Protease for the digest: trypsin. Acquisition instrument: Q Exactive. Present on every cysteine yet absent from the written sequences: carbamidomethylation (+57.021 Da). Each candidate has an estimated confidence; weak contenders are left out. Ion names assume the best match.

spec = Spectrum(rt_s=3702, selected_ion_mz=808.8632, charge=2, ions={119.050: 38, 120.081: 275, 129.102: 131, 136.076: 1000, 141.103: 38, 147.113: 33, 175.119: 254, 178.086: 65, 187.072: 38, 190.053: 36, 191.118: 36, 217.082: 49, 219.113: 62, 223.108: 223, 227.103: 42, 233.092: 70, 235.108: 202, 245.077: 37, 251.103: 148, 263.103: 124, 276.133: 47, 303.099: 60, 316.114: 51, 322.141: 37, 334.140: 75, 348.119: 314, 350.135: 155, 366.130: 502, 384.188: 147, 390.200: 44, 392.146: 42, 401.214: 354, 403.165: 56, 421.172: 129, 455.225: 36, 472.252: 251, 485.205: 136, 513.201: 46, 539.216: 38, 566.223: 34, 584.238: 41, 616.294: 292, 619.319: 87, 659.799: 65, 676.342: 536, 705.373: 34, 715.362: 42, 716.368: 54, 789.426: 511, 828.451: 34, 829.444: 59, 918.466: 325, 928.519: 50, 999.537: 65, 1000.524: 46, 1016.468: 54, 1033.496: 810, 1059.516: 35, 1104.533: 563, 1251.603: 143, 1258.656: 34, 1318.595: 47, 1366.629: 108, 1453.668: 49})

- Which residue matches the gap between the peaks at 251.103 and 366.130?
  Gap: 115.027 | Match: aspartate (D) | Residue mass: 115.027

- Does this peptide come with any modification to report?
  Yes. Modification entry: deamidation on N6.

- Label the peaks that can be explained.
  y(1)+ +R = 175.119 | y(3)+ +PE = 401.214 | y(4)+ +A = 472.252 | y(5)+ +F = 619.319 | y(6)+ +G = 676.342 | y(7)+ +I = 789.426 | y(8)+ +E = 918.466 | y(9)+ +N[Deamidated] = 1033.496 | y(10)+ +A = 1104.533 | y(11)+ +F = 1251.603 | y(12)+ +D = 1366.629 | y(13)+ +S = 1453.668 | b(2)+ +YS = 251.103 | b(3)+ +D = 366.130 | b(4)+ +F = 513.201 | b(5)+ +A = 584.238 | y(3)-NH3+ = 384.188 | y(4)-NH3+ = 455.225 | y(9)-NH3+ = 1016.468 | b(2)-H2O+ = 233.092 | b(3)-H2O+ = 348.119 | b(5)-H2O+ = 566.223 | a(2)+ = 223.108 | a(4)+ = 485.205 | internal-AN[Deamidated] = 187.072 | internal-FA-CO = 191.118 | internal-N[Deamidated]E-CO = 217.082 | internal-FA = 219.113 | internal-PE = 227.103 | internal-DF-CO = 235.108 | internal-N[Deamidated]E = 245.077 | internal-DF = 263.103 | internal-GFA = 276.133 | internal-AN[Deamidated]E = 316.114 | internal-DFA = 334.140 | internal-SDF = 350.135 | internal-SDFA = 421.172 | imm(F) = 120.081 | imm(Y) = 136.076

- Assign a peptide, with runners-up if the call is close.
  YSDFAN[Deamidated]EIGFAPER - very high

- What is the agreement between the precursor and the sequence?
  Calculated m/z: 808.8650; error: -2.2 ppm.

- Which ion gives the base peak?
  The m/z 136.076 peak is imm(Y), meaning the immonium ion of tyrosine.

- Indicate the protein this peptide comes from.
  Type IV major pilin protein PilA (pilA, Q59589), residues 69 to 82.